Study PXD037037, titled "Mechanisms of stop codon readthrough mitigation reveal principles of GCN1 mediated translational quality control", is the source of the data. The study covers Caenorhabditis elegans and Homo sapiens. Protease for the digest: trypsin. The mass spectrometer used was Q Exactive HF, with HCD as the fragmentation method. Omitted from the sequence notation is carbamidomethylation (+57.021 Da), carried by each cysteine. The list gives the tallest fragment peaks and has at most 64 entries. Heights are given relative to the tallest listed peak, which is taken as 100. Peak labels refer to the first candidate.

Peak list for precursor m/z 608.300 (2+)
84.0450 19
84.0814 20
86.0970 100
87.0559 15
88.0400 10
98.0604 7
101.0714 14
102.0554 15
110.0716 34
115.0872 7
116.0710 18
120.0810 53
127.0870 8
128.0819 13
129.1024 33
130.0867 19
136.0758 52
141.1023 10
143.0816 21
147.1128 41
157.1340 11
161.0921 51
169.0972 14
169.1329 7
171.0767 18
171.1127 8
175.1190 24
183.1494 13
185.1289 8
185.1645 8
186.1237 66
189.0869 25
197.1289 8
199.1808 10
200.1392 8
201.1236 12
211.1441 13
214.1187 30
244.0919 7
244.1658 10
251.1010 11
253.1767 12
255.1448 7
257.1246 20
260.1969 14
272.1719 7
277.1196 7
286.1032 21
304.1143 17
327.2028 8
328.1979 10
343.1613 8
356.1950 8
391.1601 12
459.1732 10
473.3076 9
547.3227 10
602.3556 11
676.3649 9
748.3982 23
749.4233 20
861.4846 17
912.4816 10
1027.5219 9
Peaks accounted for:
147.1128	y1
260.1969	y2
473.3076	y4
602.3556	y5
749.4233	y6
912.4816	y7
189.0869	b2
304.1143	b3
129.1024	y1-18
130.0867	y1-17
171.0767	b2-18
286.1032	b3-18
161.0921	a2
186.1237	int. NV-28
214.1187	int. NV
244.0919	int. EN
277.1196	int. FE
327.2028	int. NVL
343.1613	int. ENV
391.1601	int. FEN
84.0450	E-18 immonium
84.0814	K-17 immonium
86.0970	L/I immonium
87.0559	N immonium
88.0400	D immonium
102.0554	E immonium
120.0810	F immonium
136.0758	Y immonium
Peptide: TSDYFENVLK [99%]
Chemical formula: C55H82N12O19
Bonds covered: 7 of 9
Likely co-fragmented peptide: AANVLFLESPR/2 at m/z 608.84, with b2 143.0816, y1 175.1190, b3 257.1246, y2 272.1719, b4 356.1950, y6 748.3982, y7 861.4846